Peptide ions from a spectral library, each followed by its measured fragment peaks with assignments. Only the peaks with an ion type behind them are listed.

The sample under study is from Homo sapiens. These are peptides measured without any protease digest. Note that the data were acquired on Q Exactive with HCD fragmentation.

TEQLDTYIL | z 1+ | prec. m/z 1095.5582
```
359.156 [100.0] <b3>
833.365 [80.3] <b7-H2O>
851.376 [64.6] <b7>
688.312 [47.3] <b6>
587.264 [46.9] <b5>
357.177 [46.6] <int. QLD>
101.071 [44.9] <Q immonium>
472.240 [43.9] <b4>
670.302 [35.5] <b6-H2O>
86.097 [32.6] <L/I immonium>
493.230 [25.6] <int. LDTY>
964.466 [25.3] <b8>
231.098 [24.9] <b2>
946.452 [22.8] <b8-H2O>
569.257 [21.5] <b5-H2O>
380.145 [19.5] <int. DTY>
242.150 [19.4] <int. QL>
362.134 [18.8] <int. DTY-H2O>
258.109 [15.0] <int. EQ>
```
ID confidence: 0.99